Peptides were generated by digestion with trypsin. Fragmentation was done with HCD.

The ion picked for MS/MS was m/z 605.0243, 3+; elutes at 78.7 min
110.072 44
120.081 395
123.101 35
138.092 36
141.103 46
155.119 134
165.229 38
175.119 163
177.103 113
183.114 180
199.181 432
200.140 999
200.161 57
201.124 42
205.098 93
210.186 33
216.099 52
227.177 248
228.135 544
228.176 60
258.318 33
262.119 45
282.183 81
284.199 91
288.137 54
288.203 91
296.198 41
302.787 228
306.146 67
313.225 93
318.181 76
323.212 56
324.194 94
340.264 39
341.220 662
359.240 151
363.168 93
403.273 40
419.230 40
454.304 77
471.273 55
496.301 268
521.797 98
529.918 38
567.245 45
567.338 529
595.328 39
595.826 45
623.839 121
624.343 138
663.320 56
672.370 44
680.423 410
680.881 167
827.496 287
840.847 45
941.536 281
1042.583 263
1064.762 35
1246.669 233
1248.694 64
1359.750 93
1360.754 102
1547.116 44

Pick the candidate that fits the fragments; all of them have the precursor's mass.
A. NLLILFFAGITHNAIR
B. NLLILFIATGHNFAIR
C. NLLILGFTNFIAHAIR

Chosen: C (NLLILGFTNFIAHAIR). Compare the matched b and y ions: 9 for A, 9 for B and 18 for C.

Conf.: 99%
Fragment annotation:
* 110.072 = imm H
* 120.081 = imm F
* 175.119 = y1+
* 177.103 = int GF-CO
* 199.181 = int LL-CO
* 200.140 = a2+
* 205.098 = int GF
* 216.099 = int TN
* 227.177 = int LL
* 228.135 = b2+
* 262.119 = int NF
* 284.199 = int ILG
* 288.137 = int GFT-H2O
* 288.203 = y2+
* 306.146 = int GFT
* 313.225 = a3+
* 318.181 = int LGF
* 323.212 = b3-H2O+
* 324.194 = b3-NH3+
* 341.220 = b3+
* 359.240 = y3+
* 363.168 = int FTN
* 419.230 = int LGFT
* 454.304 = b4+
* 471.273 = y8++
* 496.301 = y4+
* 521.797 = y9++
* 567.338 = y5+
* 595.328 = y10++
* 595.826 = y10++ 13C
* 623.839 = y11++
* 624.343 = y11++ 13C
* 680.423 = y6+
* 827.496 = y7+
* 941.536 = y8+
* 1042.583 = y9+
* 1246.669 = y11+
* 1359.750 = y12+
* 1360.754 = y12+ 13C